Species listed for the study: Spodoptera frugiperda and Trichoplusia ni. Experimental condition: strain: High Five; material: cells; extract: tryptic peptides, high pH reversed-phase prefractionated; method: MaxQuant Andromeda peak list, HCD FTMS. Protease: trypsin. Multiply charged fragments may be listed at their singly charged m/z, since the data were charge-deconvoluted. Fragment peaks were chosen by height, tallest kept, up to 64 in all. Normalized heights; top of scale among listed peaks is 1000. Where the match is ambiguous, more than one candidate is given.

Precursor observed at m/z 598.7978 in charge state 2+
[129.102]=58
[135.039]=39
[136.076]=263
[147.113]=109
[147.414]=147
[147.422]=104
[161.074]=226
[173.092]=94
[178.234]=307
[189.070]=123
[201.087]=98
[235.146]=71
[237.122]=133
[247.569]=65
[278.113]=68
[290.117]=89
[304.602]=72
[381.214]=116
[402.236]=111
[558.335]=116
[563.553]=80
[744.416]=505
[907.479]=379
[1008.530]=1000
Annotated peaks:
1008.530  y8
744.416  y6
907.479  y7
136.076  immonium Y
161.074  a2
189.070  b2
558.335  y5
402.236  y4
147.113  y1
290.117  b3
129.102  y1-H2O
First choice: GMTYWRPASK
Match confidence: confident, 99%
Modifications: none; Elemental formula: C54H81N15O14S; Precursor error: +0.2 ppm; Matched intensity: 68%; Bond coverage: 6 of 9; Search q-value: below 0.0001; Precursor neutral mass: 1195.581 Da